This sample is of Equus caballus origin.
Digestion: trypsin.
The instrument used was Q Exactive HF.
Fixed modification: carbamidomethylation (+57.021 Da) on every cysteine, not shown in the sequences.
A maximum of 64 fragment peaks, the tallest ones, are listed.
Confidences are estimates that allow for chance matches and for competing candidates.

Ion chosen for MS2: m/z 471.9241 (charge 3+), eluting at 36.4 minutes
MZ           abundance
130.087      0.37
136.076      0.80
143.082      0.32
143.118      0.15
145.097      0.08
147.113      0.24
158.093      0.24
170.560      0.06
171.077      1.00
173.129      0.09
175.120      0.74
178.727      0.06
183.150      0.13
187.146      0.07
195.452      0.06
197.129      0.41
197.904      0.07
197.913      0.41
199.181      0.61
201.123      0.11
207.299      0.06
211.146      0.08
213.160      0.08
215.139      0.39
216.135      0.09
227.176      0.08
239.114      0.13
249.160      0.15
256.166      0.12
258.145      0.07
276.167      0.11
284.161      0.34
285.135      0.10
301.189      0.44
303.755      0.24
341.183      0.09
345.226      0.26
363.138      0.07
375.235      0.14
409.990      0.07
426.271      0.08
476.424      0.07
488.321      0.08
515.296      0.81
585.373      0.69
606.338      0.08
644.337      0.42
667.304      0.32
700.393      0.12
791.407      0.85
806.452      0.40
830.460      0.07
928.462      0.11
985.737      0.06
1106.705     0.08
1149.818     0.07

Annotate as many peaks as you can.
175.120: y1, 515.296: y5, 644.337: y6, 791.407: y7, 928.462: y8, 227.176: b2, 158.093: y1-NH3, 199.181: a2, 341.183: int PTAA

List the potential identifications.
{"ILASTHFEPTAAR": "99%"}

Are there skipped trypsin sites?
None present.

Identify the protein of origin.
Endoplasmic reticulum aminopeptidase 1 (ERAP1, A0A9L0QXU6), residues 269 to 281.

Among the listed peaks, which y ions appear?
y1, y5, y6, y7 and y8.

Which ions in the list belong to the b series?
b2.